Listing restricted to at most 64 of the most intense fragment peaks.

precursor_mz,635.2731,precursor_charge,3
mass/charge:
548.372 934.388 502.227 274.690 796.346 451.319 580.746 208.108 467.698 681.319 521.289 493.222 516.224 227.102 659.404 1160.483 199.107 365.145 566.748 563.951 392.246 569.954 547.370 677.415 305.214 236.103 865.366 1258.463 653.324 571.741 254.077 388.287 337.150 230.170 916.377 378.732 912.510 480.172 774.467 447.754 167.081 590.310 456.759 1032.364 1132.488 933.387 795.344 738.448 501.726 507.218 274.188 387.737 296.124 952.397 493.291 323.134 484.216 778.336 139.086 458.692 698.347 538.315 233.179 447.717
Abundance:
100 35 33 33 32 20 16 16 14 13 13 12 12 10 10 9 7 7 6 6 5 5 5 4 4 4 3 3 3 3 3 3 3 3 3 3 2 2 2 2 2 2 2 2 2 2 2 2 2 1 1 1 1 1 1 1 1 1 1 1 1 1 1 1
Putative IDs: {"(+304.21)-SEC(+57.02)DS(+79.97)S(+79.97)PEPK(+304.21)": 0.99}
Precursor error: +0.3 ppm | Matched intensity: 54% | Cleavages seen: 8 of 9 | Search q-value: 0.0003 | Source protein: Serine/arginine repetitive matrix protein 2 (SRRM2, Q9UQ35) | Location: 1478-1487 | Protein's organism: Homo sapiens | Measured neutral mass: 1902.797 Da | Order not shown by the fragments: none
Ions assigned:
  199.107 PE-CO internal
  227.102 PE internal
  274.690 y2²⁺
  305.214 tag ion
  378.732 y4-H2O²⁺
  387.737 y4²⁺
  392.246 b1
  451.319 y1
  493.291 a2
  521.289 b2
  548.372 y2
  653.324 a3
  659.404 y3-H2O
  677.415 y3
  681.319 b3
  774.467 y4
  778.336 b4-H2O
  796.346 b4
  865.366 b5-H3PO4
  1032.364 b6-H3PO4
  1258.463 b8-H3PO4

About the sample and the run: The sample analysed here came from Homo sapiens. Recorded for this sample: run type: fraction series; extract: Fe-NTA phosphopeptide enrichment; fraction: 7. Digestion was done with trypsin. MS/MS on Orbitrap Ascend, fragmentation by HCD.